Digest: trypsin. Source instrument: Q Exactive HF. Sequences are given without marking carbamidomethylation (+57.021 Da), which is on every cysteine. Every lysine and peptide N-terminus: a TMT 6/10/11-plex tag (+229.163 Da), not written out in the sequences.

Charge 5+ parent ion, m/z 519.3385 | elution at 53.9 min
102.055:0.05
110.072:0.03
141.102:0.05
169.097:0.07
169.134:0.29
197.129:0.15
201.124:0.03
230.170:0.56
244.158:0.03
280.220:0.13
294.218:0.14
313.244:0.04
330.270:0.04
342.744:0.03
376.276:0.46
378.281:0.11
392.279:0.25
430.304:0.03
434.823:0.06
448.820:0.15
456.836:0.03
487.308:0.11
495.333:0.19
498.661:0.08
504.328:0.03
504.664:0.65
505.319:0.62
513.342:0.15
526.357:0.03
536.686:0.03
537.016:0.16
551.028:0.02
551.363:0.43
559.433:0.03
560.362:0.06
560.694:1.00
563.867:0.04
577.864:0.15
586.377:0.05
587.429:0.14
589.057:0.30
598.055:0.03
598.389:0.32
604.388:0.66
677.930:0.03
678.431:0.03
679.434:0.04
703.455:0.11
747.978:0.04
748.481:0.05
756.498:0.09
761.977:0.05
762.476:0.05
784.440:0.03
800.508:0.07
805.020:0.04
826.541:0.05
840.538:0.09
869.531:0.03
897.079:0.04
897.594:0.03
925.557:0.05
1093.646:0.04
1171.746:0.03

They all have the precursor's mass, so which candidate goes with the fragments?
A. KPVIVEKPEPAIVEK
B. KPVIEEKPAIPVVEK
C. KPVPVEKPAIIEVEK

Option B, KPVIEEKPAIPVVEK.

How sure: 0.99
Annotation: 560.69 (b9+++), 604.39 (y3+), 504.66 (b7+++), 505.32 (y2+), 230.17 (whole tag), 376.28 (y1+), 598.39 (b10+++), 169.13 (internal-PV-CO), 392.28 (b3++), 537.02 (b8+++), 513.34 (b5++), 197.13 (internal-PV), 448.82 (b4++), 577.86 (b6++), 294.22 (b1++), 587.43 (b1+), 487.31 (y2-H2O+), 703.46 (y4+), 840.54 (b9++), 756.50 (b7++), 800.51 (y5+), 169.10 (internal-PA), 102.06 (imm(E)), 748.48 (b7-NH3++ 13C), 925.56 (internal-PVIEEK), 141.10 (internal-PA-CO), 586.38 (y3-H2O+), 747.98 (b7-NH3++), 897.08 (b10++), 805.02 (b8++), 526.36 (internal-KPA), 244.16 (y2-H2O++), 342.74 (b2++), 559.43 (a1+)